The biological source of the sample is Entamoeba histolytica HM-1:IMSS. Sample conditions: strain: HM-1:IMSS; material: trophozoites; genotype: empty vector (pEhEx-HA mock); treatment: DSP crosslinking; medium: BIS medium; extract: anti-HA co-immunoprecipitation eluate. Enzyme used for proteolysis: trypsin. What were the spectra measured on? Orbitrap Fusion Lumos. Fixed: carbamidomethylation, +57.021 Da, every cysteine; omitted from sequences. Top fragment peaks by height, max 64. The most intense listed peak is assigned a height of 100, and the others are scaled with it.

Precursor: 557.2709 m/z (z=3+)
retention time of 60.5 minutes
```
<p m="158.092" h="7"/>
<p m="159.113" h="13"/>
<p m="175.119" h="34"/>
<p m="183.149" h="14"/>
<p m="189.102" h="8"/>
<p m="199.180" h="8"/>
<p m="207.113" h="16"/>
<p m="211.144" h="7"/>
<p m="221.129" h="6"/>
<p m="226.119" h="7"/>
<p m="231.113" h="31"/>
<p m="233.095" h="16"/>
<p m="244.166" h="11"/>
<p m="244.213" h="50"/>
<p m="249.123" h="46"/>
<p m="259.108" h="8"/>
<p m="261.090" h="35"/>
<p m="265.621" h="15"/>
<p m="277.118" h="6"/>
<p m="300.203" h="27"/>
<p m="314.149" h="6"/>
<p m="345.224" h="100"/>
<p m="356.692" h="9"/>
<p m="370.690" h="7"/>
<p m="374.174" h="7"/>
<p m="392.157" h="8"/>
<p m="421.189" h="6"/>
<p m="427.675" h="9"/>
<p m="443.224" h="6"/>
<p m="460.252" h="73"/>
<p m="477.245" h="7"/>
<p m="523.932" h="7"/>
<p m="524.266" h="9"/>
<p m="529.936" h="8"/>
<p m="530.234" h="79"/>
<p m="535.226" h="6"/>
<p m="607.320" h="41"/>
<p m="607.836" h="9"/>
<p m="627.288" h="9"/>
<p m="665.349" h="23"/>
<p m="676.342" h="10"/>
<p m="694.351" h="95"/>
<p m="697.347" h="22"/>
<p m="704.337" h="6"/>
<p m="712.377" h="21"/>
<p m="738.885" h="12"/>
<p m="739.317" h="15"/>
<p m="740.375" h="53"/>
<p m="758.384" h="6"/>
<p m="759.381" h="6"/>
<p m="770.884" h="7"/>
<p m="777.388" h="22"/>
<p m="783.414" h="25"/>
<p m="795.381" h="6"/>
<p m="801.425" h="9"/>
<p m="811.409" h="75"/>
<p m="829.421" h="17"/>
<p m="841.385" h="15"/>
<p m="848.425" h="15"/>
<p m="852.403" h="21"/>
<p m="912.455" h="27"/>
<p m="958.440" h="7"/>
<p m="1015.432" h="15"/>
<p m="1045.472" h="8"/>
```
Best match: EFDRPLAM[+15.9949]SFDGIR (0.99)
Modified residues: oxidation on M8
Molecular formula: C73H112N20O23S
Monoisotopic mass: 1668.7930 Da
Error: -1.3 ppm
Bond coverage: 9 of 13
Order taken from the database: D3-L6, G12-I13
Identified fragments:
* 175.119 = y(1)
* 345.224 = y(3)
* 460.252 = y(4)
* 607.320 = y(5)
* 694.351 = y(6)
* 841.385 = y(7)
* 697.347 = y(12)++
* 770.884 = y(13)++
* 277.118 = b(2)
* 758.384 = b(6)
* 829.421 = b(7)
* 158.092 = y(1)-NH3
* 443.224 = y(4)-NH3
* 676.342 = y(6)-H2O
* 777.388 = y(7)-CH4SO
* 848.425 = y(8)-CH4SO
* 665.349 = y(12)-CH4SO++
* 738.885 = y(13)-CH4SO++
* 259.108 = b(2)-H2O
* 530.234 = b(4)-H2O
* 265.621 = b(4)-H2O++
* 627.288 = b(5)-H2O
* 314.149 = b(5)-H2O++
* 740.375 = b(6)-H2O
* 370.690 = b(6)-H2O++
* 811.409 = b(7)-H2O
* 912.455 = b(8)-CH4SO
* 958.440 = b(8)-H2O
* 1045.472 = b(9)-H2O
* 249.123 = a(2)
* 801.425 = a(7)
* 183.149 = internal PL-CO
* 211.144 = internal PL